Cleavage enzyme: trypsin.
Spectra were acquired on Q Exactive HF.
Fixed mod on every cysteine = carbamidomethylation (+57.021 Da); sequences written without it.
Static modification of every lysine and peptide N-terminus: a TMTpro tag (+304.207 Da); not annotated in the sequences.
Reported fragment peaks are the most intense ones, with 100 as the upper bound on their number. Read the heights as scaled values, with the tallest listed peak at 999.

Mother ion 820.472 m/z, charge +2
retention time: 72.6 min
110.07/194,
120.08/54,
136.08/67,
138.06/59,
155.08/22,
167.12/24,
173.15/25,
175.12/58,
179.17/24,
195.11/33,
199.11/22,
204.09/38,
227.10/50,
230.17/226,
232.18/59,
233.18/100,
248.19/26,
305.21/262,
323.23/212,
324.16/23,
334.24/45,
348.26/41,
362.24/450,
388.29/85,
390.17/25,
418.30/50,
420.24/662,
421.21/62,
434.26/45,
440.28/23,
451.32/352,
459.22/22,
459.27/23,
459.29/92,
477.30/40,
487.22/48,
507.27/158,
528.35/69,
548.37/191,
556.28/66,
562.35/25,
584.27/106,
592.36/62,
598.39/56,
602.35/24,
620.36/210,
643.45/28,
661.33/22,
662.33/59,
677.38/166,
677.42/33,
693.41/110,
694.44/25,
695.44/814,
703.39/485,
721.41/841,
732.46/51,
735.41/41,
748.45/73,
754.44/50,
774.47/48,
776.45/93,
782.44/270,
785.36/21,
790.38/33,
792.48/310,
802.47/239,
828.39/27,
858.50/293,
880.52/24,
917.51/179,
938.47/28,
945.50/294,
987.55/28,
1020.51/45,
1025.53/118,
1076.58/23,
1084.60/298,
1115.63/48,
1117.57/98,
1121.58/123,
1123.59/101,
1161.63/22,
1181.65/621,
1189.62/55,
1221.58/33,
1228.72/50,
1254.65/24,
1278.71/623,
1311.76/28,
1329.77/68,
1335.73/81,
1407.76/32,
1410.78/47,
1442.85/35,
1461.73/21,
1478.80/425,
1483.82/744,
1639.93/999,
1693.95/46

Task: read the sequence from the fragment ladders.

The precursor has m/z 820.472 and charge 2+, which gives a neutral mass of 1638.929 Da.

y-ion series, C-terminus onward, starting at 19.018 (water plus a proton):
y1 451.32: +432.30 = K(+304.21)
y2 598.39: +147.07 = F
y3 695.44: +97.05 = P
y4 858.50: +163.06 = Y
y5 987.55: +129.05 = E
y6 1084.60: +97.05 = P
y7 1181.65: +97.05 = P
y8 1278.71: +97.06 = P
From the last y ion to the intact peptide (MH+): 361.23 = G with the terminal +304.21

The b-ion series, read from the N-terminus, with a start of 1.007 (one proton):
b1 362.24: +361.23 = G with the terminal +304.21
b2 459.29: +97.05 = P
b ion 782.44: +323.15 = possibly H + W
b ion 945.50: +163.06 = Y
b ion 1189.62: +244.12 = possibly F + P, or L/I + M
Final b -> MH+ less water: 432.31 = K(+304.21)

matched_peptide = GPPPEYPFK; calculated_mass = 1638.927 Da.

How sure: 99%
Ions assigned: {"120.08": "imm(F)", "136.08": "imm(Y)", "305.21": "cleaved tag", "324.16": "internal-PPE", "334.24": "a1", "362.24": "b1", "390.17": "internal-PEY", "421.21": "internal-PPPE", "451.32": "y1", "459.29": "b2", "487.22": "internal-PPEY", "528.35": "a3", "584.27": "internal-PPPEY", "598.39": "y2", "695.44": "y3", "754.44": "a5", "782.44": "b5", "858.50": "y4", "917.51": "a6", "945.50": "b6", "987.55": "y5", "1084.60": "y6", "1161.63": "a8", "1181.65": "y7", "1189.62": "b8", "1278.71": "y8", "1639.93": "precursor"}